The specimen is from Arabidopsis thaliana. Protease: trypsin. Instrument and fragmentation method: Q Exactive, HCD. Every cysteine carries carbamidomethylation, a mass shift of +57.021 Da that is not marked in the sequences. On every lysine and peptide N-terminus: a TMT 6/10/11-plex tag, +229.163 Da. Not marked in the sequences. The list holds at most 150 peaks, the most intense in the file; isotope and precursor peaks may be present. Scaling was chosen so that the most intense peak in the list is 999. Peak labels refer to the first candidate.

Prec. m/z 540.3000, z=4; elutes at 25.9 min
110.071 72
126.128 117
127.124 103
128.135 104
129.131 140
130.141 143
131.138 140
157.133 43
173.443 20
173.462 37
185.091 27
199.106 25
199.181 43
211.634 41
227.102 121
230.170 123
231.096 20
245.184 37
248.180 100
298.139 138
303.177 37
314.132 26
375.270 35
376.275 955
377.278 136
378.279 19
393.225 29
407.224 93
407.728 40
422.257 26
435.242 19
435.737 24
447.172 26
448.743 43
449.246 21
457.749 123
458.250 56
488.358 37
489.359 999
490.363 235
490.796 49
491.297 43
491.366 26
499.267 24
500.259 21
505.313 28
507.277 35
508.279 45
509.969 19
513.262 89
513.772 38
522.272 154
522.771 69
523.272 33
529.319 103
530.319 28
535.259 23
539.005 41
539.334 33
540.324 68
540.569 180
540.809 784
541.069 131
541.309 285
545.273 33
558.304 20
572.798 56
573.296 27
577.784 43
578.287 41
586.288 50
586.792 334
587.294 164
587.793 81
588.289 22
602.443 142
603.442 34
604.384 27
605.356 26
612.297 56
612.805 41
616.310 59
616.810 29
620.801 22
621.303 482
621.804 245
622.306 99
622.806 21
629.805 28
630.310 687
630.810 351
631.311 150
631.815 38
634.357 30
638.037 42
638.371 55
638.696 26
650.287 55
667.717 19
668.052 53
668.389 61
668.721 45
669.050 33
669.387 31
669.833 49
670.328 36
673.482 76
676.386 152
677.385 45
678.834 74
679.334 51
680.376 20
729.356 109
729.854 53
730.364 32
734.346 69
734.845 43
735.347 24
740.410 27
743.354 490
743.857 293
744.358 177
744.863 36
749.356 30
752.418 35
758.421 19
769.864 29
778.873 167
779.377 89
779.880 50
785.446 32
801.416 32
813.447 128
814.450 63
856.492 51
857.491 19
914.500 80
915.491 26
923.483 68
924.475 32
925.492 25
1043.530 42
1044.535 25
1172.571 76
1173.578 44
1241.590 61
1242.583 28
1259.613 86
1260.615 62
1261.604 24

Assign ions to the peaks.
* 376.275 = y1+ +K
* 489.359 = y2+ +I
* 245.184 = y2++
* 602.443 = y3+ +I
* 673.482 = y4+ +A
* 529.319 = b3+ +GIE
* 676.386 = b4+ +F
* 813.447 = b5+ +H
* 407.224 = b5++
* 914.500 = b6+ +T
* 457.749 = b6++
* 1043.530 = b7+ +E
* 522.272 = b7++
* 1172.571 = b8+ +E
* 586.792 = b8++
* 1259.613 = b9+ +S
* 630.310 = b9++
* 678.834 = b10++ +P
* 743.354 = b11++ +E
* 778.873 = b12++ +A
* 448.743 = b6-H2O++
* 513.262 = b7-H2O++
* 577.784 = b8-H2O++
* 1241.590 = b9-H2O+
* 621.303 = b9-H2O++
* 669.833 = b10-H2O++
* 734.346 = b11-H2O++
* 769.864 = b12-H2O++
* 785.446 = a5+
* 185.091 = internal SP
* 199.106 = internal PE-CO
* 227.102 = internal PE
* 231.096 = internal TE
* 298.139 = internal PEA
* 314.132 = internal ESP
* 447.172 = internal TEES
* 110.071 = imm. H
* 230.170 = tag ion
* 126.128 = reporter
* 127.124 = reporter
* 128.135 = reporter
* 129.131 = reporter
* 130.141 = reporter
* 131.138 = reporter
* 377.278 = y1+ isotope
* 378.279 = y1+ 2nd isotope
* 407.728 = b5++ isotope
* 449.246 = b6-H2O++ isotope
* 458.250 = b6++ isotope
* 490.363 = y2+ isotope
* 491.366 = y2+ 2nd isotope
* 522.771 = b7++ isotope
* 523.272 = b7++ 2nd isotope
* 530.319 = b3+ isotope
* 578.287 = b8-H2O++ isotope
* 587.294 = b8++ isotope
* 587.793 = b8++ 2nd isotope
* 588.289 = b8++ 3rd isotope
* 603.442 = y3+ isotope
* 621.804 = b9-H2O++ isotope
* 622.306 = b9-H2O++ 2nd isotope
* 622.806 = b9-H2O++ 3rd isotope
* 630.810 = b9++ isotope
* 631.311 = b9++ 2nd isotope
* 631.815 = b9++ 3rd isotope
* 677.385 = b4+ isotope
* 679.334 = b10++ isotope
* 734.845 = b11-H2O++ isotope
* 735.347 = b11-H2O++ 2nd isotope
* 743.857 = b11++ isotope
* 744.358 = b11++ 2nd isotope
* 744.863 = b11++ 3rd isotope
* 779.377 = b12++ isotope
* 779.880 = b12++ 2nd isotope
* 814.450 = b5+ isotope
* 1044.535 = b7+ isotope
* 1173.578 = b8+ isotope
* 1242.583 = b9-H2O+ isotope
* 1260.615 = b9+ isotope

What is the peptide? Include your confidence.
GIEFHTEESPEAIIK (confident, 99%)

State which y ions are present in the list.
y1, y2, y3 and y4.

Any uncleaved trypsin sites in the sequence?
No site was missed.

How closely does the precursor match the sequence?
Taking 540.3004 as the calculated m/z, the error equals -0.7 ppm.